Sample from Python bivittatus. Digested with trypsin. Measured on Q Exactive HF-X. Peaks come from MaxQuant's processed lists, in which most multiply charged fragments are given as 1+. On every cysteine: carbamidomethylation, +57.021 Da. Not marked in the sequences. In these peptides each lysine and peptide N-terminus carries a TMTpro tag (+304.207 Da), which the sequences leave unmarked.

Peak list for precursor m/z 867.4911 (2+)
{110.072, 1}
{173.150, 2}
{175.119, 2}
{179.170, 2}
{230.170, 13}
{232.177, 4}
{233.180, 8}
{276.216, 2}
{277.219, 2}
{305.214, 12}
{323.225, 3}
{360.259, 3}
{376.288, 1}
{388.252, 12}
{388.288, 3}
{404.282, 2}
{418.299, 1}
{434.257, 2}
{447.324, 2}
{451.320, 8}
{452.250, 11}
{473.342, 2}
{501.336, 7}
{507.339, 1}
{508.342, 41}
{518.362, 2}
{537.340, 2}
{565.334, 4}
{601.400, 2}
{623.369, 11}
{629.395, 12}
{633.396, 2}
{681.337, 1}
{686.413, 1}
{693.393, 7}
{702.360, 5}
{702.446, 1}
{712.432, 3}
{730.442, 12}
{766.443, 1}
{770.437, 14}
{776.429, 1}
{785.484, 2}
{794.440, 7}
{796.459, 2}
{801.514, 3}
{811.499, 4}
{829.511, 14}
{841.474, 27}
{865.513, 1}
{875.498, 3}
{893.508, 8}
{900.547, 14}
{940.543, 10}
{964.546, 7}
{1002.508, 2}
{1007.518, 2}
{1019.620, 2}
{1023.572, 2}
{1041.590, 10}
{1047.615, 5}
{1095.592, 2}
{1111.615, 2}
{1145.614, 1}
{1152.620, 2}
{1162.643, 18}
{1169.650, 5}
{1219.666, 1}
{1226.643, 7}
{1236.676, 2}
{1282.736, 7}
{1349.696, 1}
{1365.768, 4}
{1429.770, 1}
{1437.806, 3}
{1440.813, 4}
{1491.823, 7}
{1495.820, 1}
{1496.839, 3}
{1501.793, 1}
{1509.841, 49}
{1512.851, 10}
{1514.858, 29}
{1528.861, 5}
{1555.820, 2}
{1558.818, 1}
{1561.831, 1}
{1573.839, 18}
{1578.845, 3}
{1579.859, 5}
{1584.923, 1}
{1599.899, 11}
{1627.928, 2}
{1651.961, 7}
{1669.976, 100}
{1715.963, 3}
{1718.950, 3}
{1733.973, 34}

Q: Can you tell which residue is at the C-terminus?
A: Lysine [K].

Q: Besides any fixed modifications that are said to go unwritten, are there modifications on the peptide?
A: Yes, the peptide carries oxidation on M1.

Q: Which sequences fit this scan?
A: M[+15.9949]LQTVAFDGK
ID confidence: 99%
Next best: none

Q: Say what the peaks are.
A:
305.214,tag ion
451.320,y1
452.250,b1
501.336,b2-CH4SO
508.342,y2
537.340,a2
565.334,b2
623.369,y3
629.395,b3-CH4SO
693.393,b3
730.442,b4-CH4SO
766.443,a4
770.437,y4
776.429,b4-H2O
794.440,b4
829.511,b5-CH4SO
841.474,y5
865.513,a5
875.498,b5-H2O
893.508,b5
900.547,b6-CH4SO
940.543,y6
964.546,b6
1023.572,y7-H2O
1041.590,y7
1047.615,b7-CH4SO
1111.615,b7
1152.620,y8-NH3
1162.643,b8-CH4SO
1169.650,y8
1219.666,b9-CH4SO
1226.643,b8
1282.736,y9
1733.973,parent

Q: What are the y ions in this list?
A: y1, y2, y3, y4, y5, y6, y7, y8 and y9.

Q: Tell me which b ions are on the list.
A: b1, b2, b3, b4, b5, b6, b7 and b8.

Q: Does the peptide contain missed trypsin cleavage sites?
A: Count: 0.

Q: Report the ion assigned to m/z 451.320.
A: m/z 451.320 = y1; the last residue (K), charge 1+.